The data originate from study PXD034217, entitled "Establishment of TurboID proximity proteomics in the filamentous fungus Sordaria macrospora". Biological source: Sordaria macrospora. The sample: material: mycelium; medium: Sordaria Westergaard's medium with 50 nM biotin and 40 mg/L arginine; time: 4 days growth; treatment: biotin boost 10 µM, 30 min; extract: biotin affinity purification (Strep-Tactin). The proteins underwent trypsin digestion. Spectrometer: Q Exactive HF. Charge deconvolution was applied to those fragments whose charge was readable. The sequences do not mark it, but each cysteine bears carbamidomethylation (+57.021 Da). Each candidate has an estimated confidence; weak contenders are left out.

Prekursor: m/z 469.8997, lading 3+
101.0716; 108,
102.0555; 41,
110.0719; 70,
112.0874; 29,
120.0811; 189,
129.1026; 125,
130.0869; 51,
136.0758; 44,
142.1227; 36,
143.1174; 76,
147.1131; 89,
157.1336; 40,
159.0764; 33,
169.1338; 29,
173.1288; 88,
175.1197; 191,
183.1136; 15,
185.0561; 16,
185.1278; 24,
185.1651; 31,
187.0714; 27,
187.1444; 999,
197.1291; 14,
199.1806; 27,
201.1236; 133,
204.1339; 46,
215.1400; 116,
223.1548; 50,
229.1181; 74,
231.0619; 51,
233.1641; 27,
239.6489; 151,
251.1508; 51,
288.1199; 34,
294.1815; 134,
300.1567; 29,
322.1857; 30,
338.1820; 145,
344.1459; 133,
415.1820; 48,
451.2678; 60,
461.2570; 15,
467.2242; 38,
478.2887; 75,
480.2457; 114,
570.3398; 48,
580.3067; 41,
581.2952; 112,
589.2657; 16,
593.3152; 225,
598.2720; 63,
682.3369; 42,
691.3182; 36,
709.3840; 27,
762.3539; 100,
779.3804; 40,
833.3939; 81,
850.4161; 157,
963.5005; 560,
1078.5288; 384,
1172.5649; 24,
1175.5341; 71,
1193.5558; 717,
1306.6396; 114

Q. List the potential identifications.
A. TLDDLAADDFRR [0.99]

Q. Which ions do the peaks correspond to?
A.
112.0874: Imm-R-NH3
120.0811: Imm-F
157.1336: internal LA-CO
159.0764: internal AD-CO
175.1197: y1
185.1278: internal LA
187.0714: internal AD
187.1444: a2
197.1291: b2-H2O
201.1236: internal LD-CO
215.1400: b2
229.1181: internal LD
231.0619: internal DD
239.6489: y3++
300.1567: internal DLA
344.1459: internal LDD
415.1820: internal DDLA
478.2887: y3
593.3152: y4
682.3369: b7-H2O
691.3182: y5-NH3
762.3539: y6-NH3
779.3804: y6
833.3939: y7-NH3
850.4161: y7
963.5005: y8
1078.5288: y9
1193.5558: y10
1306.6396: y11

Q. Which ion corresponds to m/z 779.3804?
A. The identity of the m/z 779.3804 peak is y6: the last 6 residues (ADDFRR), charge 1+.